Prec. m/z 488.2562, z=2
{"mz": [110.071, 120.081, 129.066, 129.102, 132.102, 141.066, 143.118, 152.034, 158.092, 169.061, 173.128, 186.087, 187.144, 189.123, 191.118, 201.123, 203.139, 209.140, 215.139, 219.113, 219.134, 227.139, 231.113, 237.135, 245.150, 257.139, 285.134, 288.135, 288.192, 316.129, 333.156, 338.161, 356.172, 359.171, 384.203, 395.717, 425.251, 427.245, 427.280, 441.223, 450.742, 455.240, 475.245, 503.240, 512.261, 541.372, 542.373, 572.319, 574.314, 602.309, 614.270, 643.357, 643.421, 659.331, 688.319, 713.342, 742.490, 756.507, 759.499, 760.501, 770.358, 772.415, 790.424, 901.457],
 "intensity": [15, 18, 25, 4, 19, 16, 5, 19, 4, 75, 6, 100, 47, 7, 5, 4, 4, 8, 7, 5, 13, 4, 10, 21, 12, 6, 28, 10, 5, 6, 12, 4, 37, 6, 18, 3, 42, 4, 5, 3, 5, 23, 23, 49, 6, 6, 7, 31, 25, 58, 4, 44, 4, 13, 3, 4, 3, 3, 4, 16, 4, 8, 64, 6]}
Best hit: GQFAFHVGL
Match probability: 0.99
Modified residues: none | Theoretical neutral mass: 974.4974 Da | Cleavages seen: 7 of 8 | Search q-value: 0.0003 | Measured neutral mass: 974.498 Da | Residues whose order the peaks leave open: G1-Q2
Ions assigned: 110.071: imm. H, 120.081: imm. F, 132.102: y1, 158.092: a2, 169.061: b2-NH3, 186.087: b2, 189.123: y2, 191.118: int. FA-CO, 209.140: int. HV-CO, 219.113: int. FA, 237.135: int. HV, 257.139: int. FH-CO, 285.134: int. FH, 288.192: y3, 316.129: b3-NH3, 333.156: b3, 356.172: int. AFH, 384.203: int. FHV, 395.717: y7++, 425.251: y4, 441.223: int. FHVG, 455.240: int. AFHV, 503.240: int. FAFH, 572.319: y5, 643.357: y6, 688.319: b6, 770.358: b7-NH3, 790.424: y7, 901.457: y8-NH3

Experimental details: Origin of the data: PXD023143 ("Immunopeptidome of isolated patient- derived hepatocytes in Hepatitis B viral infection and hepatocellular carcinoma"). Sampled organism(s): Homo sapiens. The experiment did not involve protease digestion of the sample. Instrument: Orbitrap Fusion Lumos (fragmentation by HCD).